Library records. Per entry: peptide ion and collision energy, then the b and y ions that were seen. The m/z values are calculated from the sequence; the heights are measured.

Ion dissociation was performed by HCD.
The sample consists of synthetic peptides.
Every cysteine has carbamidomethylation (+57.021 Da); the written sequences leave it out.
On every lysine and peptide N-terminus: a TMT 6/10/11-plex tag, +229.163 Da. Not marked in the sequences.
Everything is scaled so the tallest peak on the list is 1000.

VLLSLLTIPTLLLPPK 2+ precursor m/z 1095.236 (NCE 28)
570.381; 1000 (y_3+)
1107.734; 310 (y_8+)
1082.739; 170 (b_8+)
868.607; 160 (b_6+)
969.655; 140 (b_7+)
683.465; 90 (y_4+)
376.276; 80 (y_1+)
755.523; 80 (b_5+)
555.407; 60 (b_3+)
642.439; 40 (b_4+)
796.549; 40 (y_5+)
1620.091; 40 (b_13+)
329.239; 30 (b_1+)
442.323; 30 (b_2+)
473.328; 30 (y_2+)
1321.866; 30 (y_10+)
1220.818; 20 (y_9+)
1434.950; 10 (y_11+)
1507.007; 10 (b_12+)

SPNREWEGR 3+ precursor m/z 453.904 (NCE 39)
232.140; 1000 (y_2+)
317.202; 680 (b_1+)
175.119; 660 (y_1+)
547.262; 580 (y_4+)
564.785; 470 (b_7++)
361.183; 370 (y_3+)
522.255; 340 (y_8++)
676.305; 340 (y_5+)
593.296; 300 (b_8++)
342.703; 230 (b_4++)
407.224; 220 (b_5++)
528.298; 210 (b_3+)
500.264; 160 (b_6++)
416.707; 40 (y_6++)
473.728; 30 (y_7++)

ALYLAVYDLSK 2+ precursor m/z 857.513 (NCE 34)
577.355; 1000 (b_3+)
414.291; 970 (b_2+)
576.392; 970 (y_3+)
301.207; 840 (b_1+)
761.476; 790 (b_5+)
690.439; 740 (b_4+)
854.482; 620 (y_5+)
691.419; 560 (y_4+)
860.544; 520 (b_6+)
1024.588; 500 (y_7+)
1138.635; 450 (b_8+)
376.276; 440 (y_1+)
463.308; 440 (y_2+)
953.551; 340 (y_6+)
1137.672; 270 (y_8+)
1300.735; 190 (y_9+)
1023.608; 100 (b_7+)
1413.819; 100 (y_10+)
1251.719; 60 (b_9+)
1338.751; 40 (b_10+)